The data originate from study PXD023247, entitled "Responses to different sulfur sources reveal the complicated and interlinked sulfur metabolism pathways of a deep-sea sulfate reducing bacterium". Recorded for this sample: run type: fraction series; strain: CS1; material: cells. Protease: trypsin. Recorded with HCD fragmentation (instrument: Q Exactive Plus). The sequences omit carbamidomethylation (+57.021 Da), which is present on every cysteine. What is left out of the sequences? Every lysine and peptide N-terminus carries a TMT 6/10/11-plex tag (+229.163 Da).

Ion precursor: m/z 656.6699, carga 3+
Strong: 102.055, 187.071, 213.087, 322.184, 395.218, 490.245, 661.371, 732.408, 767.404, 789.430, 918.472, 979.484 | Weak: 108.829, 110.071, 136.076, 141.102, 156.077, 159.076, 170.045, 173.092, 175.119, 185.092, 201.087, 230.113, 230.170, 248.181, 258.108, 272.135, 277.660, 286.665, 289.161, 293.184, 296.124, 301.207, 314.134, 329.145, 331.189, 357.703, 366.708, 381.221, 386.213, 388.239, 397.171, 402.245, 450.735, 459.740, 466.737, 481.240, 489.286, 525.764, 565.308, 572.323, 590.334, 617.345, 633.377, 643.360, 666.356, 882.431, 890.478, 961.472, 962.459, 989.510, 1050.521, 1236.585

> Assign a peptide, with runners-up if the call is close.
ASTTAAGEAPDTTYLNR (0.99)

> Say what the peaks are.
m/z 102.055: E immonium
m/z 136.076: Y immonium
m/z 159.076: GE-CO internal
m/z 173.092: TA internal
m/z 175.119: y1
m/z 185.092: PD-CO internal
m/z 187.071: GE internal
m/z 201.087: EA internal
m/z 213.087: PD internal
m/z 230.170: cleaved tag
m/z 258.108: AGE internal
m/z 272.135: y2-NH3
m/z 289.161: y2
m/z 296.124: PDT-H2O internal
m/z 301.207: b1
m/z 314.134: PDT internal
m/z 329.145: AAGE internal
m/z 388.239: b2
m/z 402.245: y3
m/z 481.240: y8-H2O^2
m/z 489.286: b3
m/z 490.245: y8^2
m/z 525.764: y9^2
m/z 565.308: y4
m/z 572.323: b4-H2O
m/z 590.334: b4
m/z 633.377: a5
m/z 643.360: b5-H2O
m/z 661.371: b5
m/z 666.356: y5
m/z 732.408: b6
m/z 767.404: y6
m/z 789.430: b7
m/z 882.431: y7
m/z 890.478: a8
m/z 918.472: b8
m/z 961.472: y8-H2O
m/z 962.459: y8-NH3
m/z 979.484: y8
m/z 989.510: b9
m/z 1050.521: y9
m/z 1236.585: y11